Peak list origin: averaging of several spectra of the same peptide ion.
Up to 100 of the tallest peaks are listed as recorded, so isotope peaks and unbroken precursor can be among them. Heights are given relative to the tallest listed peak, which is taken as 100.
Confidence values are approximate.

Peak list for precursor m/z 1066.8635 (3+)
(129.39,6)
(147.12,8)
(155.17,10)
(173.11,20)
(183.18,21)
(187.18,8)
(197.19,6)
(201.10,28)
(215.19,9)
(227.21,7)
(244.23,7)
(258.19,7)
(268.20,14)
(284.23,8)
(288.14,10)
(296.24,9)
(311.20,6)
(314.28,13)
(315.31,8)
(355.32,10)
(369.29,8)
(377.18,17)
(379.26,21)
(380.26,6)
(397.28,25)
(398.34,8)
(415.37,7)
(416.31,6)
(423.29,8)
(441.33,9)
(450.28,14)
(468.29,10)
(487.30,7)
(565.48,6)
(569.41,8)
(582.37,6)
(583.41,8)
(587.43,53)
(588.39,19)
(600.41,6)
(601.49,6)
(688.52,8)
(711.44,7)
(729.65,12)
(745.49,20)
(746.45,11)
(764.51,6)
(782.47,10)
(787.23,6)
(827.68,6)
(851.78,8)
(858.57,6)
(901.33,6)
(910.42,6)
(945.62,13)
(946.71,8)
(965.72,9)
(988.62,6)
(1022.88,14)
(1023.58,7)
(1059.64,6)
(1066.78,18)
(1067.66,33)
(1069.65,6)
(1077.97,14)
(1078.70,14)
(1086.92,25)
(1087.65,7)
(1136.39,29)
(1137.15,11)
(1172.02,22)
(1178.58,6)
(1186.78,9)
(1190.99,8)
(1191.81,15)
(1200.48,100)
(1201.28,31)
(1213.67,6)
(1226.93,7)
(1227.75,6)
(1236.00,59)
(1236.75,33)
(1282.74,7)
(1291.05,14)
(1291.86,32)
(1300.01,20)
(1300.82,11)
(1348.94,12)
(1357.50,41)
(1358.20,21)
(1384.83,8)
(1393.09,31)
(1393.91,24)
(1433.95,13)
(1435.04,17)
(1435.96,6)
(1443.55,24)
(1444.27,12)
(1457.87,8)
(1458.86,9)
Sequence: EALTADQAGAVQNEVEDRDLQSLGTPLTEK 99%
Modifications: none | Elemental formula: C133H220N38O53 | Calculated mass: 3197.5688 Da | Intensity explained: 55% | Bonds covered: 23 of 29
Matched peaks:
y22 2+	1200.48
y23 2+	1236.00
y5	587.43
y25 2+	1357.50
y26 2+	1393.09
y20 2+	1136.39
b2	201.10
y19 2+	1086.92
b4-H2O	397.28
y27 2+	1443.55
y21 2+	1172.02
b2-H2O	183.18
y24 2+	1300.01
a2	173.11
y7	745.49
y5 13C	588.39
y3	377.18
y18 2+	1022.88
y9	945.62
b3	314.28
y13 2+ or b7	729.65
y7 13C	746.45
b8-H2O	782.47
b5-H2O	468.29
y11	1186.78
y17 2+	965.72
b3-H2O	296.24
b6-H2O	583.41
y6	688.52
y15 2+	851.78
y13	1457.87
b4-H2O 13C	398.34
y5-H2O	569.41
y9 13C	946.71
y1	147.12
b4	415.37
b7-H2O	711.44
y2-H2O	258.19
y16 2+	901.33
b6	601.49
b10-H2O	910.42
y8	858.57

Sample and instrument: Material from Zea mays was analysed. Tandem mass spectra were obtained by HCD. MS2 resolution: low (0.5 m/z tolerance).